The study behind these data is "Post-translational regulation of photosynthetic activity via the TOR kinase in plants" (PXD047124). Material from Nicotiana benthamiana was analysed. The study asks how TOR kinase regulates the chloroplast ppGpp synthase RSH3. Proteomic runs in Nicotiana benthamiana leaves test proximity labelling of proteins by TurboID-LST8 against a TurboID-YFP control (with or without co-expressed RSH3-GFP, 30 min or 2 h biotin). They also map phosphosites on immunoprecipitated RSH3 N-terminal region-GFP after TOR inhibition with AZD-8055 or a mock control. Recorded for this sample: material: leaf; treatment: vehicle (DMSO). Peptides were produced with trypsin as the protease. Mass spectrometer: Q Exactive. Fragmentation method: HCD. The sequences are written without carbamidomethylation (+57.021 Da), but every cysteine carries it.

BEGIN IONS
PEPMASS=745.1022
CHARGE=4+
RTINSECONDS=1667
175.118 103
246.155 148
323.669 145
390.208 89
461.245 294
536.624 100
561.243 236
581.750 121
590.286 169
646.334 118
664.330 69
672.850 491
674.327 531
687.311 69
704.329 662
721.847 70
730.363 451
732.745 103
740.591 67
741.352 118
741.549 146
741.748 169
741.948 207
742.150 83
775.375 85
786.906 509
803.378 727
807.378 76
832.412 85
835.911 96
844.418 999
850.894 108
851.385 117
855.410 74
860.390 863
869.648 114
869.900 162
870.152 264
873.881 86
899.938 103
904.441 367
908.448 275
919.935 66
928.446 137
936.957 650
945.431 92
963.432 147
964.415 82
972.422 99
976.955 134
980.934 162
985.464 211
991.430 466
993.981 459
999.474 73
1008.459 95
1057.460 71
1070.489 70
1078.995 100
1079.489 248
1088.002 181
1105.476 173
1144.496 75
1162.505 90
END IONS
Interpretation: SMRDAIEGMNGQDLDGRNITVNEAQSR
ID confidence: 80%
Next best: AM(+15.99)RDAIEGMNGQDLDGRNITVNEAQSR (confidence 10%)
Neutral mass: 2976.380 Da
Explained peaks under the best match: {"175.118": "y1", "390.208": "y3", "461.245": "y4", "561.243": "b5", "581.750": "b11++", "590.286": "y5", "646.334": "a6", "672.850": "y12++", "674.327": "b6", "704.329": "y6", "721.847": "y13-NH3++", "730.363": "y13++", "740.591": "p-H2O++++", "786.906": "y14++", "835.911": "y15-NH3++", "844.418": "y15++", "860.390": "b8", "899.938": "y16-NH3++", "904.441": "y8", "908.448": "y16++", "928.446": "y17-NH3++", "936.957": "y17++", "963.432": "a9", "972.422": "b18-NH3++", "980.934": "b18++", "985.464": "y18-NH3++", "991.430": "b9", "993.981": "y18++", "1078.995": "b20-H2O++", "1079.489": "b20-NH3++", "1088.002": "b20++", "1105.476": "b10"}